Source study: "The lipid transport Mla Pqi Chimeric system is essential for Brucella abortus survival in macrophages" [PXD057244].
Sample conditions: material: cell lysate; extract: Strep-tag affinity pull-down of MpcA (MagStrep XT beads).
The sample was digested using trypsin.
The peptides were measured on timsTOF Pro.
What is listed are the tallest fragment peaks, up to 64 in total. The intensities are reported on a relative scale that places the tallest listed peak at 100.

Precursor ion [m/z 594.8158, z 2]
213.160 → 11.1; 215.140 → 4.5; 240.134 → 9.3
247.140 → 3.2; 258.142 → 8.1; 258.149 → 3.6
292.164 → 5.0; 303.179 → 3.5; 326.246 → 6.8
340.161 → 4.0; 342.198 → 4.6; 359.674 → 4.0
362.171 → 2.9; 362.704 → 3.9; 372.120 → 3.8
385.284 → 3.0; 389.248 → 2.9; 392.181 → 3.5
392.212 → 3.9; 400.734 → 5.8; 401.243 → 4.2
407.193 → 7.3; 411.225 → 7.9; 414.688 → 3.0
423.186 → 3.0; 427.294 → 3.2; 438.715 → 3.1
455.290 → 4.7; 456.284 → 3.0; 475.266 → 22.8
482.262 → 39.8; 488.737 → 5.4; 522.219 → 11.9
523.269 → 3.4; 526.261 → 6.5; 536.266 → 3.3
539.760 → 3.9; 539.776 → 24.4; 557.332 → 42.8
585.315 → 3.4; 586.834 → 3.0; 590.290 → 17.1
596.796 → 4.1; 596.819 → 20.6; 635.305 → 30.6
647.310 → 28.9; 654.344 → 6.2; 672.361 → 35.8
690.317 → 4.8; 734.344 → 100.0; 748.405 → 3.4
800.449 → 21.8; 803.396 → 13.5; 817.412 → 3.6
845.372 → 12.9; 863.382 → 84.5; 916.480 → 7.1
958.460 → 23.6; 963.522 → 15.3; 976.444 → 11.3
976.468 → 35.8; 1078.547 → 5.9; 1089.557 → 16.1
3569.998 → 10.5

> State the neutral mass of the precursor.
The m/z less the proton mass (1.00728), all multiplied by 2, is 1187.617 Da.

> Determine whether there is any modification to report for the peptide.
Nope.

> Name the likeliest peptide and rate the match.
VLIESGDATGAR - 0.99

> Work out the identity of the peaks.
303.179: y3; 475.266: y5; 590.290: y6; 647.310: y7; 734.344: y8; 863.382: y9; 976.468: y10; 488.737: y10²⁺; 1089.557: y11; 213.160: b2; 326.246: b3; 455.290: b4; 845.372: y9-H2O; 423.186: y9-H2O²⁺; 958.460: y10-H2O; 536.266: y11-H2O²⁺; 427.294: a4

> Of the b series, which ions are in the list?
b2, b3 and b4.

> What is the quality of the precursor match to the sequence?
The theoretical m/z is 594.8146, which gives an error of +2.0 ppm.